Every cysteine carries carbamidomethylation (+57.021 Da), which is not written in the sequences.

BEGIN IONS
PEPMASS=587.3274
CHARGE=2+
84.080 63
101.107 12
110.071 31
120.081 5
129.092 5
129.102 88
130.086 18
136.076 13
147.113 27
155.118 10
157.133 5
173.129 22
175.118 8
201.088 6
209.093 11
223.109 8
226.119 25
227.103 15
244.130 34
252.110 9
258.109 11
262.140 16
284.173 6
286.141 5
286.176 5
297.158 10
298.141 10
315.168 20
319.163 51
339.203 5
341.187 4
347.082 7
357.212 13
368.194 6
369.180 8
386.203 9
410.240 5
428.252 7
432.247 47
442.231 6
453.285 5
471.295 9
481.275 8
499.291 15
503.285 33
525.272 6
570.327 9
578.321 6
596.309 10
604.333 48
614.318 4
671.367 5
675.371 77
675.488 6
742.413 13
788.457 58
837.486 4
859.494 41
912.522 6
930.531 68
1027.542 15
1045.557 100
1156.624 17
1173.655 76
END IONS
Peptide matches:
1) KDAALATALGDK: 99%
Mods: none | Formula: C50H88N14O18 | Precursor error: +0.1 ppm | Intensity explained: 82% | Backbone bonds with an ion: 11 of 11 | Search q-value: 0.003 | Source protein: Lamin-B1 (LMNB1, P20700) | Species: Homo sapiens | Neutral mass: 1172.640 Da | Termini: one end was not made by the enzyme | Order not fixed by the main ion series: none
Fragment annotation:
147.113  y1
262.140  y2
319.163  y3
432.247  y4
503.285  y5
604.333  y6
675.371  y7
788.457  y8
859.494  y9
930.531  y10
1045.557  y11
244.130  b2
315.168  b3
386.203  b4
499.291  b5
570.327  b6
742.413  b8
428.252  b9 2+
912.522  b10
1027.542  b11
129.102  y1-H2O
130.086  y1-NH3
226.119  b2-H2O
227.103  b2-NH3
297.158  b3-H2O
298.141  b3-NH3
368.194  b4-H2O
369.180  b4-NH3
481.275  b5-H2O
837.486  b9-H2O
101.107  a1
471.295  a5
578.321  parent-H2O 2+
1173.655  parent
258.109  internal-DAA
286.141  internal-LGD
286.176  internal-LAT
84.080  imm K-NH3

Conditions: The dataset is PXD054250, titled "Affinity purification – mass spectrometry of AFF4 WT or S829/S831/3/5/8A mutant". The analysed material came from Homo sapiens. The sample: strain: HEK293T; material: cells; treatment: insulin; dose: 100 nM; time: 30 min; extract: anti-FLAG immunoprecipitation. Digested with trypsin. The instrument was Orbitrap Fusion Lumos. The peak lists were processed by MaxQuant, which moves fragments of known charge to their 1+ m/z.